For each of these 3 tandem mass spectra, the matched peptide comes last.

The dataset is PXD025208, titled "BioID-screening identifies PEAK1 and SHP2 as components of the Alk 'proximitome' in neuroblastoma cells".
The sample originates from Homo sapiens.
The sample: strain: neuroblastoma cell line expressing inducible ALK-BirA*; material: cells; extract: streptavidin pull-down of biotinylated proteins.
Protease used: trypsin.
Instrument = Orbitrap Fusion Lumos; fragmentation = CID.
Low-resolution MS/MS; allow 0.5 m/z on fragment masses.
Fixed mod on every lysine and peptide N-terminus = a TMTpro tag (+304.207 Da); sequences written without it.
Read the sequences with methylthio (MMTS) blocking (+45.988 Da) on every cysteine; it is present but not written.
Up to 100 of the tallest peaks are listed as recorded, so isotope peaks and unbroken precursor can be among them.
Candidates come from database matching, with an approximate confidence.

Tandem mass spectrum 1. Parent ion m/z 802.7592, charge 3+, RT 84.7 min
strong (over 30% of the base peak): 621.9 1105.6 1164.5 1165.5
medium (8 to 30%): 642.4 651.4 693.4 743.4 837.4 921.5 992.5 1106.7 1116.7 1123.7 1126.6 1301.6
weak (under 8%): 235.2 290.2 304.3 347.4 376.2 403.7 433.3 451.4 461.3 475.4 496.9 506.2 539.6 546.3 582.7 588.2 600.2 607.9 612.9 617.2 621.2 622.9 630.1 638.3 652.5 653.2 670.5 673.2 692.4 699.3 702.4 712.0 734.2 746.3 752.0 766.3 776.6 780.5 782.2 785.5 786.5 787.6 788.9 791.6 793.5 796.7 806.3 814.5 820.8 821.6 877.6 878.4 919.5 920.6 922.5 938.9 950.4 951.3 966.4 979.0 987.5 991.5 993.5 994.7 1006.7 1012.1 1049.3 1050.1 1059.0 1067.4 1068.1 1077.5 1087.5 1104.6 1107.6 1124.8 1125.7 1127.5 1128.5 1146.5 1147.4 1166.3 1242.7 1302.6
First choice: QLFLDAIHPTEAIFSEDR, secure, 99%
Modifications: only the fixed ones
Elemental formula: C103[13C]7H169N25[15N]2O33
From protein: HMG box transcription factor BBX (BBX, Q8WY36)
Residues: 774-791
Precursor neutral mass: 2405.256 Da
Identified fragments: y2 290.2 | b1 433.3 | y4 506.2 | b2 546.3 | y10(2+) 582.7 | b8(2+) 621.9 | y11-H2O(2+) 642.4 | y11(2+) 651.4 | y5 653.2 | b9(2+) 670.5 | b3 693.4 | y13(2+) 743.4 | y6 766.3 | b11(2+) 785.5 | b12(2+) 820.8 | y7 837.4 | b13(2+) 877.6 | b5 921.5 | b5+i 922.5 | y8 966.4 | b6 992.5 | b6+i 993.5 | b16(2+) 1059.0 | y9 1067.4 | b7 1105.6 | b7+i 1106.7 | b17(2+) 1116.7 | y10-H2O 1146.5 | y10-H2O+i 1147.4 | y10 1164.5 | y10+i 1165.5 | b8 1242.7 | y11 1301.6 | y11+i 1302.6

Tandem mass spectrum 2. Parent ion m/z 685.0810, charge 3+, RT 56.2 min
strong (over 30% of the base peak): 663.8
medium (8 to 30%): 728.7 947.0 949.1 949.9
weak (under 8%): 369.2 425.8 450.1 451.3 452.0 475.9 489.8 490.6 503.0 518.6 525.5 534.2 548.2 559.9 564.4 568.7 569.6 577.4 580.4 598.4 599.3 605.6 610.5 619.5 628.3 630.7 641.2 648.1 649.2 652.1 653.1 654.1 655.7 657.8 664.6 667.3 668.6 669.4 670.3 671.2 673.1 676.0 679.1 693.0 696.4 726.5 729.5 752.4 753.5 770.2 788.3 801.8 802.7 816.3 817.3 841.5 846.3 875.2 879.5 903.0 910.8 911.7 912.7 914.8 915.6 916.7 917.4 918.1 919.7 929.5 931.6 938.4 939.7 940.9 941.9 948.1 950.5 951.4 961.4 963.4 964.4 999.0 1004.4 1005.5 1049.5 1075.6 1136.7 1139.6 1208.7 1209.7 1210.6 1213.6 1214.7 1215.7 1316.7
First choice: KIQASTM(ox)AFK, secure, 99%
Modifications: oxidation on M7
Elemental formula: C74[13C]21H160N16[15N]6O24S
From protein: Transgelin-2 (TAGLN2, P37802)
Residues: 79-88
Precursor neutral mass: 2052.221 Da
Identified fragments: b2(2+) 425.8 | y1 451.3 | b4(2+) 525.5 | y2-H2O 580.4 | y2 598.4 | y2+i 599.3 | b6(2+) 619.5 | y3 669.4 | y3+i 670.3 | b7(2+) 693.0 | b8(2+) 728.7 | y5 917.4

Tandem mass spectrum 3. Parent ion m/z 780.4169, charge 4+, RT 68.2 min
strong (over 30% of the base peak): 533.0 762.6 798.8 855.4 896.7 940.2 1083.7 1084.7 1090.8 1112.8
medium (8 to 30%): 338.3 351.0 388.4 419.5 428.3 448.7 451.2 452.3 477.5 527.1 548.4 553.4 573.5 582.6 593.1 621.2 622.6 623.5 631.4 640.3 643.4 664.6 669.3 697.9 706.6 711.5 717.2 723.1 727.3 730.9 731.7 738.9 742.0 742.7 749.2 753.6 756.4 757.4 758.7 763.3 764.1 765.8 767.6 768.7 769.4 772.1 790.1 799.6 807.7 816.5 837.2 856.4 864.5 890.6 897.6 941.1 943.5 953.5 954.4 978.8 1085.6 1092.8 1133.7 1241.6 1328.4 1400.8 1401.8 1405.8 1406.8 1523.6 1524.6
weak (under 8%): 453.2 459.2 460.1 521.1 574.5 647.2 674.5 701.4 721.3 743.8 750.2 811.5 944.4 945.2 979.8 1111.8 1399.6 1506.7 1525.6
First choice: FTSQQGPIKPVSPNSSPFGTDYR, secure, 99%
Modifications: only the fixed ones
Elemental formula: C128[13C]14H218N32[15N]4O42
From protein: CTTNBP2 N-terminal-like protein (CTTNBP2NL, Q9P2B4)
Residues: 512-534
Precursor neutral mass: 3117.638 Da
Identified fragments: y2 338.3 | y7(2+) 428.3 | b2 553.4 | y11(2+) 621.2 | b3 640.3 | y12(2+) 664.6 | y14(2+) 762.6 | b4 768.7 | b9(2+) 798.8 | y7 855.4 | y7+i 856.4 | b11(2+) or b5 896.7 | b12(2+) 940.2 | b6 953.5 | b6+i 954.4 | y15(2+) 978.8 | y17(2+) 1083.7 | y14-NH3 1506.7 | y14 1523.6